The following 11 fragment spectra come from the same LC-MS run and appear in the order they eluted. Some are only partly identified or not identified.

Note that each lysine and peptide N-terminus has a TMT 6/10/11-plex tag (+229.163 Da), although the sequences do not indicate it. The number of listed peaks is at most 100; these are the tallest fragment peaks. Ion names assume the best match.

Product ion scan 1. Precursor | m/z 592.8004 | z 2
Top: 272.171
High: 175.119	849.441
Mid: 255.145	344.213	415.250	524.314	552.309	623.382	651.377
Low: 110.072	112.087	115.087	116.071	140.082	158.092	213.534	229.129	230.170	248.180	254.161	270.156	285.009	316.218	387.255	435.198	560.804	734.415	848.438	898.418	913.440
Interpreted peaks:
mz,ion
175.12,y1 +R
272.17,y2 +P
344.21,b1 +N
415.25,b2 +A
552.31,b3 +H
651.38,b4 +V
913.44,b6 +M(ox)D
158.09,y1-NH3
254.16,y2-H2O
255.15,y2-NH3
734.42,b5-CH4SO
849.44,b6-CH4SO
316.22,a1
387.26,a2
524.31,a3
623.38,a4
560.80,prec-CH4SO 2+
110.07,imm H
112.09,imm R-NH3
230.17,cleaved tag
Call: NAHVM(ox)DPR
Estimated confidence: 0.99
Formula: C46[13C]4H82N15[15N]O15S; Observed mass: 1183.586 Da; Order not fixed by the main ion series: M5-D6

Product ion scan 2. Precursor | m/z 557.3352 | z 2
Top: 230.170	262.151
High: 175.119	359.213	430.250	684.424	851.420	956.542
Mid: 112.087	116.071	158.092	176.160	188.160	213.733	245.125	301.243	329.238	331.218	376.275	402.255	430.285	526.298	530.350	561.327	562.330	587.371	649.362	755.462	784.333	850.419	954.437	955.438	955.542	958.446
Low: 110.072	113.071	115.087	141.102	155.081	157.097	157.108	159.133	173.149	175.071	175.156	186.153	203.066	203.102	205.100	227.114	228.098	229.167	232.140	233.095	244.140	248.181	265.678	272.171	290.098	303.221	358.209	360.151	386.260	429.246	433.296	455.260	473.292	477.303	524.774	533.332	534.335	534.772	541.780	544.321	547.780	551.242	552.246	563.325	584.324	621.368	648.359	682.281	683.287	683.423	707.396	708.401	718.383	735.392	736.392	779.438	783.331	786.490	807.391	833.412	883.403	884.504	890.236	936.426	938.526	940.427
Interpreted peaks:
mz,ion
376.28,y1 +K
433.30,y2 +G
530.35,y3 +P
587.37,y4 +G
684.42,y5 +P
755.46,y6 +A
359.21,b1 +E
430.25,b2 +A
584.32,b4 +PG
331.22,a1
402.26,a2
230.17,cleaved tag
Call: EAPGPGK
Estimated confidence: 0.99
Formula: C44[13C]8H86N10[15N]2O14; Observed mass: 1112.656 Da; Order not fixed by the main ion series: none
Apparently also in the isolation window: VTMSSDSR (2+), giving y1 175.12, y2 262.15, b2 430.29, y5 551.24, b3 561.33, b4 648.36, y6 682.28, b5 735.39, y7 783.33, b6 850.42

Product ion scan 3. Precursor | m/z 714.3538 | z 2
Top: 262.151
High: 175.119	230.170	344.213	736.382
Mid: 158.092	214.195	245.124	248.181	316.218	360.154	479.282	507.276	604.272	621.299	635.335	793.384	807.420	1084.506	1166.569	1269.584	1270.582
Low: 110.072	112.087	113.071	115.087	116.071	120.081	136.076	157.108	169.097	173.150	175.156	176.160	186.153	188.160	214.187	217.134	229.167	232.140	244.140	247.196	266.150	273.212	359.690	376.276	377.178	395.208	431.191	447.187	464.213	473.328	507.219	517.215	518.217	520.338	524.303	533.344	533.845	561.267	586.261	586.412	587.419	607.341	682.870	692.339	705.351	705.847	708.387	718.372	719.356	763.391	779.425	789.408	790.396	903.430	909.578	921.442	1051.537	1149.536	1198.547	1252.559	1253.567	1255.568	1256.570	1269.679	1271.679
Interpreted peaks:
mz,ion
376.28,y1 +K
807.42,y6
1051.54,y8 +ED
621.30,b3 +M(ox)ED
789.41,y6-H2O
790.40,y6-NH3
395.21,y6-H2O 2+
705.35,prec-H2O 2+
705.85,prec-NH3 2+
230.17,cleaved tag
Call: M(ox)EDSDSAAK
Estimated confidence: 0.70
Observed mass: 1426.693 Da

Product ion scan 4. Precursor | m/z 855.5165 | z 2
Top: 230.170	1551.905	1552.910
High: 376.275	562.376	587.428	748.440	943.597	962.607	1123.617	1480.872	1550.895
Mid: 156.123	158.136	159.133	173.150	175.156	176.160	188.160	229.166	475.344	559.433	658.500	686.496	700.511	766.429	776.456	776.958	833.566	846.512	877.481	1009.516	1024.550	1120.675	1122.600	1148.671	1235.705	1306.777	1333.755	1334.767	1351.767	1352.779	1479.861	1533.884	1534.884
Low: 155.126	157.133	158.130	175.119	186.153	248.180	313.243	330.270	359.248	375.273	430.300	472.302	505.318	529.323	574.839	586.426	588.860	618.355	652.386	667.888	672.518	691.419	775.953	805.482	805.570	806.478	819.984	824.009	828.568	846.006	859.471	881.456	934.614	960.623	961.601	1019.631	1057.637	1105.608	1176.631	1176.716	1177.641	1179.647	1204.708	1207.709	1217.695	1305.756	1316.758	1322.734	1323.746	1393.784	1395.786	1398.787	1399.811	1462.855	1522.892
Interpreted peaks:
mz,ion
376.28,y1 +K
475.34,y2 +V
562.38,y3 +S
691.42,y4 +E
748.44,y5 +G
877.48,y6 +E
1024.55,y7 +F
1123.62,y8 +V
587.43,b1 +K
686.50,b2 +V
833.57,b3 +F
962.61,b4 +E
1019.63,b5 +G
1148.67,b6 +E
574.84,b6 2+
1235.71,b7 +S
618.36,b7 2+
1334.77,b8 +V
667.89,b8 2+
359.25,y1-NH3
859.47,y6-H2O
1105.61,y8-H2O
1217.70,b7-H2O
1316.76,b8-H2O
559.43,a1
658.50,a2
805.57,a3
934.61,a4
1120.68,a6
1207.71,a7
1306.78,a8
846.51,prec-H2O 2+
230.17,cleaved tag
Call: KVFEGESVK
Estimated confidence: 0.99
Formula: C70[13C]12H135N14[15N]3O21; Observed mass: 1709.018 Da; Order not fixed by the main ion series: none

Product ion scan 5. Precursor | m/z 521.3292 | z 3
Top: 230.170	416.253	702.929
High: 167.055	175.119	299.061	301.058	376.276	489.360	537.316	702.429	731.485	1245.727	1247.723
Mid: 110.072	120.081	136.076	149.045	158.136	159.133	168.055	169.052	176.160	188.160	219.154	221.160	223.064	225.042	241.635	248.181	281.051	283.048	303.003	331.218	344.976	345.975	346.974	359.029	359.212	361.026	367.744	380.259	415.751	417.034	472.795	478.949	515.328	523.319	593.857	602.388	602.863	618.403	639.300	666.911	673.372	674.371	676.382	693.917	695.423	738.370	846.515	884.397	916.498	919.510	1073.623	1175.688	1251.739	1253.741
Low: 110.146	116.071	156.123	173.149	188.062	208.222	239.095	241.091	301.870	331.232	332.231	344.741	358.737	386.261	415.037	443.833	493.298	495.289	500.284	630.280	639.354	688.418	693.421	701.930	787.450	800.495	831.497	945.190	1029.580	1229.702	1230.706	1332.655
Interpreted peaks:
mz,ion
376.28,y1 +K
489.36,y2 +I
618.40,y3 +E
731.49,y4 +L
846.52,y5 +D
602.39,y6 2+ +K
359.21,b1 +E
358.74,b2 2+ +K
831.50,b3 +D
416.25,b3 2+
472.80,b4 2+ +L
1073.62,b5 +E
537.32,b5 2+
593.86,b6 2+ +I
331.22,a1
515.33,prec-H2O 3+
230.17,cleaved tag
Call: EKDLEIK
Estimated confidence: 0.99
Formula: C62[13C]12H127N12[15N]3O20; Observed mass: 1560.966 Da; Order not fixed by the main ion series: none

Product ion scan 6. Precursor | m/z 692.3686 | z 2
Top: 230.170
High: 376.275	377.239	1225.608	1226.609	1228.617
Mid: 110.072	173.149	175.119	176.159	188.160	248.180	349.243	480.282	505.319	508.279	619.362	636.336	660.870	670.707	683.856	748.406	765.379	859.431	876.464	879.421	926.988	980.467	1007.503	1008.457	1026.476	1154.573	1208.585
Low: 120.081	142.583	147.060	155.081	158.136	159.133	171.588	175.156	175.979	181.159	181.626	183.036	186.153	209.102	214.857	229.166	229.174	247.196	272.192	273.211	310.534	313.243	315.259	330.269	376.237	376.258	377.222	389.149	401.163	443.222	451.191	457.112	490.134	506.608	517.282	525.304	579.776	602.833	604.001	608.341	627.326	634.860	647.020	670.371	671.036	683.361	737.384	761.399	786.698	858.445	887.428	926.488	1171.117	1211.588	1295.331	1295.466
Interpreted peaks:
mz,ion
376.28,y1 +K
505.32,y2 +E
619.36,y3 +N
748.41,y4 +E
876.46,y5 +Q
1007.50,y6 +M
377.24,b1 +F
508.28,b2 +M
636.34,b3 +Q
765.38,b4 +E
879.42,b5 +N
1008.46,b6 +E
858.45,y5-H2O
859.43,y5-NH3
349.24,a1
480.28,a2
608.34,a3
737.38,a4
980.47,a6
683.36,prec-H2O 2+
683.86,prec-NH3 2+
389.15,MQE internal
120.08,imm F
230.17,cleaved tag
Call: FMQENEK
Estimated confidence: 0.99
Formula: C55[13C]8H100N12[15N]2O18S; Observed mass: 1382.723 Da; Order not fixed by the main ion series: none

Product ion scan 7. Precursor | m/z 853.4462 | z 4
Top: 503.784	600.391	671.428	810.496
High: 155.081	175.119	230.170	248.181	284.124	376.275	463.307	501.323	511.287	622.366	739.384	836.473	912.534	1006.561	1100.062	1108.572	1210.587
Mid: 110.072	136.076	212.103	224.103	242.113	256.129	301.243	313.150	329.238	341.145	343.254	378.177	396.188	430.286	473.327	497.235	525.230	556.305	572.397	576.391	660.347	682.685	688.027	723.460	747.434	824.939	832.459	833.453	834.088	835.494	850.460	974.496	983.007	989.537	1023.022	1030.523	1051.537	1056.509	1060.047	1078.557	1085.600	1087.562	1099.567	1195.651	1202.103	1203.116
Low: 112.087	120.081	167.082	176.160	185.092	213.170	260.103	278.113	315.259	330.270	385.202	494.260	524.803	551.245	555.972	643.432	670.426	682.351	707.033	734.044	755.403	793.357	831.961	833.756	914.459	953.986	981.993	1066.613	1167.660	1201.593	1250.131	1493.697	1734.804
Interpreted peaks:
mz,ion
175.12,y1 +R
622.37,y6
1006.56,y9 +PMR
503.78,y9 2+
833.45,y15 2+
555.97,y15 3+
983.01,y18 2+ +PSD
688.03,y19 3+ +P
1060.05,y20 2+ +G
707.03,y20 3+
1108.57,y21 2+ +P
739.38,y21 3+
1250.13,y24 2+ +PGE
833.76,y24 3+
329.24,b1 +V
430.29,b2 +T
501.32,b3 +A
600.39,b4 +V
671.43,b5 +A
912.53,b8 +PSG
1066.61,b10 +PG
1195.65,b11 +E
1203.12,b23 2+
989.54,y9-NH3
824.94,y15-NH3 2+
974.50,y18-NH3 2+
1023.02,y19-NH3 2+
1051.54,y20-NH3 2+
1099.57,y21-H2O 2+
1100.06,y21-NH3 2+
301.24,a1
473.33,a3
572.40,a4
643.43,a5
1167.66,a11
155.08,GP internal
167.08,PS-H2O internal
185.09,PS internal
212.10,GPG internal
224.10,PSG-H2O internal
242.11,PSG internal
256.13,APS internal
284.12,PGE internal
313.15,APSG internal
341.15,GPGE internal
385.20,PMR internal
396.19,PSGPG internal
525.23,PSGPGE internal
551.25,PGPPSD internal
112.09,imm R-NH3
120.08,imm F
230.17,cleaved tag
556.31,y15 3+ isotope
834.09,y24 3+ isotope
Call: VTAVAPSGPGEPGPPSDAVFARDPMRPPGPVR
Estimated confidence: 0.99
Formula: C148[13C]4H241N42[15N]O44S; Observed mass: 3409.756 Da; Order not fixed by the main ion series: P6-G8, P9-G10, P15-D17, A18-D23, P24-R26, P27-V31

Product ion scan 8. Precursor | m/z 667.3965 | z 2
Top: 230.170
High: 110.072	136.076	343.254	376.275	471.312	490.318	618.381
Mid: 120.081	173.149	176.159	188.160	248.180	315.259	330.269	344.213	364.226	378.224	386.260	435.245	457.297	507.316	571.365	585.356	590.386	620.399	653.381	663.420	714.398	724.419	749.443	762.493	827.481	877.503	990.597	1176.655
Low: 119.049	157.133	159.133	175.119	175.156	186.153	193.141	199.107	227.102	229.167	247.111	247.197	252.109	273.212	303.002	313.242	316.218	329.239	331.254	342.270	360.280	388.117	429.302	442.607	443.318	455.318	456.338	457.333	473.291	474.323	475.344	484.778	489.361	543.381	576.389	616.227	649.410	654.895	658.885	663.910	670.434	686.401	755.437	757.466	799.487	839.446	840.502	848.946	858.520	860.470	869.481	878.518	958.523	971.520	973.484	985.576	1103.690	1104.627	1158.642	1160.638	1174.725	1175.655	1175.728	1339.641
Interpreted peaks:
mz,ion
376.28,y1 +K
507.32,y2 +M
620.40,y3 +L
749.44,y4 +E
877.50,y5 +Q
344.21,b1 +N
457.30,b2 +L
585.36,b3 +Q
714.40,b4 +E
827.48,b5 +L
958.52,b6 +M
860.47,y5-NH3
316.22,a1
429.30,a2
686.40,a4
799.49,a5
658.89,prec-NH3 2+
230.17,cleaved tag
878.52,y5 isotope
Call: NLQELMK
Estimated confidence: 0.80
Alternative assignments: NIQELMK (prob. 0.15)
The I/L forms fit the peaks equally well.
Observed mass: 1332.778 Da

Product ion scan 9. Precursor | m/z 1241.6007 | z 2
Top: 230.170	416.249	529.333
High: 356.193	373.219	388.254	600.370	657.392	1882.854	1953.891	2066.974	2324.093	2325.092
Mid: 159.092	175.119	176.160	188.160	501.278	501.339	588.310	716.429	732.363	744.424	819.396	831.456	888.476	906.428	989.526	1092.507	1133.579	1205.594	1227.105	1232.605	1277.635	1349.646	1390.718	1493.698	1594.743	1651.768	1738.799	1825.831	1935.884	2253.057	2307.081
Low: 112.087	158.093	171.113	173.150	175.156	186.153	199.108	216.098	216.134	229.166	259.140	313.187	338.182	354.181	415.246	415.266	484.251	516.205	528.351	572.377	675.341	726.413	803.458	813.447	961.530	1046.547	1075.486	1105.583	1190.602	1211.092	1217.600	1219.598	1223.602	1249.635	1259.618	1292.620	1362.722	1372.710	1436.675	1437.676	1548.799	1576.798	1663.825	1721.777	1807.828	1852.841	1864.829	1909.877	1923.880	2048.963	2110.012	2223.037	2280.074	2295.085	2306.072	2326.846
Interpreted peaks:
mz,ion
175.12,y1 +R
373.22,y3 +PT
501.28,y4 +Q
588.31,y5 +S
675.34,y6 +S
732.36,y7 +G
819.40,y8 +S
906.43,y9 +S
1092.51,y10 +W
1205.59,y11 +I
1292.62,y12 +S
1349.65,y13 +G
1436.68,y14 +S
1493.70,y15 +G
1594.74,y16 +T
1651.77,y17 +G
1738.80,y18 +S
1825.83,y19 +S
1882.85,y20 +G
1953.89,y21 +A
2066.97,y22 +I
416.25,b1 +W
529.33,b2 +I
600.37,b3 +A
657.39,b4 +G
744.42,b5 +S
831.46,b6 +S
888.48,b7 +G
989.53,b8 +T
1046.55,b9 +G
1133.58,b10 +S
1190.60,b11 +G
1277.64,b12 +S
1390.72,b13 +I
1576.80,b14 +W
1663.83,b15 +S
2110.01,b20
158.09,y1-NH3
259.14,y2-NH3
356.19,y3-NH3
484.25,y4-NH3
1075.49,y10-NH3
1721.78,y18-NH3
1864.83,y20-H2O
1935.88,y21-H2O
2048.96,y22-H2O
726.41,b5-H2O
813.45,b6-H2O
1259.62,b12-H2O
1372.71,b13-H2O
388.25,a1
501.34,a2
572.38,a3
716.43,a5
803.46,a6
961.53,a8
1105.58,a10
1249.64,a12
1362.72,a13
1548.80,a14
1232.61,prec-H2O 2+
171.11,PT-CO internal
199.11,PT internal
216.10,SQ internal
112.09,imm R-NH3
159.09,imm W
230.17,cleaved tag
1437.68,y14 isotope
Call: WIAGSSGTGSGSIWSSGSSQPTR
Estimated confidence: 0.99
Formula: C103[13C]4H165N30[15N]O37; Observed mass: 2481.187 Da; Order not fixed by the main ion series: P21-T22

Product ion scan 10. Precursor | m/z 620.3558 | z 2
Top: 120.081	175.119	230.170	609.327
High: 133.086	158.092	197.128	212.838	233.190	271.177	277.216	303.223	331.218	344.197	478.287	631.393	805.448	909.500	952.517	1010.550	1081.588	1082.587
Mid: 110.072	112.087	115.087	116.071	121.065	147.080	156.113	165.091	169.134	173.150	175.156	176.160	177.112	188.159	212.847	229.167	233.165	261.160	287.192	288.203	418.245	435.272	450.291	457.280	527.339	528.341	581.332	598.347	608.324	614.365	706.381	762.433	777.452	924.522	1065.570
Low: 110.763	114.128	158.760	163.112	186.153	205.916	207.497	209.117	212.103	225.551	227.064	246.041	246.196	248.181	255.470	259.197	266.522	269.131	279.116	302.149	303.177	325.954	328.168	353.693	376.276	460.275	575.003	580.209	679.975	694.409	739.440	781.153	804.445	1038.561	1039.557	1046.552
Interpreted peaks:
mz,ion
175.12,y1 +R
288.20,y2 +L
435.27,y3 +F
631.39,y5 +PV
762.43,y6 +M
909.50,y7 +F
331.22,b1 +T
478.29,b2 +F
609.33,b3 +M
706.38,b4 +P
805.45,b5 +V
952.52,b6 +F
158.09,y1-NH3
271.18,y2-NH3
418.25,y3-NH3
614.37,y5-NH3
460.28,b2-H2O
303.22,a1
450.29,a2
581.33,a3
777.45,a5
924.52,a6
169.13,PV-CO internal
197.13,PV internal
233.17,FL-CO internal
261.16,FL internal
279.12,FM internal
328.17,MPV internal
344.20,PVF internal
457.28,PVFL internal
112.09,imm R-NH3
120.08,imm F
230.17,cleaved tag
Call: TFMPVFLR
Estimated confidence: 0.99
Formula: C57[13C]4H95N12[15N]O12S; Observed mass: 1238.697 Da; Order not fixed by the main ion series: none

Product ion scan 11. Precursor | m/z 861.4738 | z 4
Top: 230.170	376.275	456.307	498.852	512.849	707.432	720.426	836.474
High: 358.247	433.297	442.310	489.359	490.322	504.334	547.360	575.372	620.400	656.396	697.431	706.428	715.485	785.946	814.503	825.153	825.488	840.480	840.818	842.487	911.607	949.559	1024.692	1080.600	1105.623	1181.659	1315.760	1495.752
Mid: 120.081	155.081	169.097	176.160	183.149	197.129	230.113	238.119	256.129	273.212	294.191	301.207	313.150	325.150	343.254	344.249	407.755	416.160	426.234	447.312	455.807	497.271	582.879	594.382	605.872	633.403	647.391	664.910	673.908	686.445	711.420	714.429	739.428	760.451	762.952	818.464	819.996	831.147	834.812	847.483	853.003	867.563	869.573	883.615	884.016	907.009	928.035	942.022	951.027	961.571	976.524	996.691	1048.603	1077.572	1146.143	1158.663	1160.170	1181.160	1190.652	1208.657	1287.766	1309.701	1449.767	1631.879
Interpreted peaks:
mz,ion
376.28,y1 +K
433.30,y2 +G
504.33,y3 +A
575.37,y4 +A
760.45,y6 +GQ
847.48,y7 +S
976.52,y8 +E
1077.57,y9 +T
1190.65,y10 +L
1631.88,y15
343.25,b1 +L
490.32,b2 +F
686.45,b4 +PV
814.50,b5 +Q
961.57,b6 +F
1048.60,b7 +S
1105.62,b8 +G
1315.76,b10 +PL
1287.77,a10
238.12,PAS-H2O internal
256.13,PAS internal
313.15,PASG internal
426.23,PASGI internal
497.27,PASGIA internal
120.08,imm F
230.17,cleaved tag
Call: LFPVQFSGPLPASGIAPGTSVLTESGQAAGK
Estimated confidence: 0.99
Formula: C151[13C]8H254N36[15N]2O46; Observed mass: 3441.866 Da; Order not fixed by the main ion series: P3-V4, P9-L10, P11-A16, P17-V21, G26-Q27

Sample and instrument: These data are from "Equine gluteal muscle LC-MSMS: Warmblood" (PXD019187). This one is from Equus caballus. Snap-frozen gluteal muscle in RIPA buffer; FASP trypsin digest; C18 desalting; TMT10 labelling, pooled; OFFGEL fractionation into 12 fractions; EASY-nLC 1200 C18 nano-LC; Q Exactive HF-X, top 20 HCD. Sample conditions: strain: Warmblood; material: gluteus medius muscle; mixed groups: myofibrillar myopathy and control horses in one TMT10 set; extract: RIPA buffer protein extract, tryptic peptides. The proteins had been digested by trypsin.